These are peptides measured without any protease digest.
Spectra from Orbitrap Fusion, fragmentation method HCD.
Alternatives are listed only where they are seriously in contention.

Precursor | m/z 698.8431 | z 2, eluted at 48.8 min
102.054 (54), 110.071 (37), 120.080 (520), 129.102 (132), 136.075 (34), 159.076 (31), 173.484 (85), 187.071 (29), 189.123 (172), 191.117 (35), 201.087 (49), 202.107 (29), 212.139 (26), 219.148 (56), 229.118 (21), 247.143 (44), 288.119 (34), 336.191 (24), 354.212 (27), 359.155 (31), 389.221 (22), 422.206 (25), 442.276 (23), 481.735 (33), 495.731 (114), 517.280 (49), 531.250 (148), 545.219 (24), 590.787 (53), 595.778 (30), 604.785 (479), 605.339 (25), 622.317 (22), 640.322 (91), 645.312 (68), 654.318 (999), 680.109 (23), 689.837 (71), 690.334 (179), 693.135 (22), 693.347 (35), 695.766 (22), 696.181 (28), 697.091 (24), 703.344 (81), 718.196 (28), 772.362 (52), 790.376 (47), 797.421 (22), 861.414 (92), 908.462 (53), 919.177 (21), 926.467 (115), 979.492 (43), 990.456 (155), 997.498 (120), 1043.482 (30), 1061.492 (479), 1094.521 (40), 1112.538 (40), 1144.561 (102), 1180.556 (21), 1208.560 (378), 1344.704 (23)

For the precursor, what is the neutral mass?
1395.672 Da = 2 × (m/z − 1.00728).

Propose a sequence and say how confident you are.
KM(ox)LQGESAEAFVA - firm, 99%

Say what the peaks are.
189.12: y2, 336.19: y3, 389.22: b3, 517.28: b4, 703.34: b6, 790.38: b7, 861.41: b8, 990.46: b9, 495.73: b9²⁺, 1061.49: b10, 531.25: b10²⁺, 1208.56: b11, 604.79: b11²⁺, 654.32: b12²⁺, 212.14: b2-CH4SO, 772.36: b7-H2O, 422.21: b8-H2O²⁺, 997.50: b10-CH4SO, 1043.48: b10-H2O, 1144.56: b11-CH4SO, 595.78: b11-H2O²⁺, 645.31: b12-H2O²⁺, 689.84: precursor-H2O²⁺, 690.33: precursor-NH3²⁺, 159.08: internal SA, 187.07: internal GE, 201.09: internal AE, 219.15: internal FV-CO, 247.14: internal FV, 288.12: internal ESA, 359.16: internal SAEA, 102.05: immonium E, 120.08: immonium F

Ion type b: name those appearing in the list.
b3, b4, b6, b7, b8, b9, b10, b11 and b12.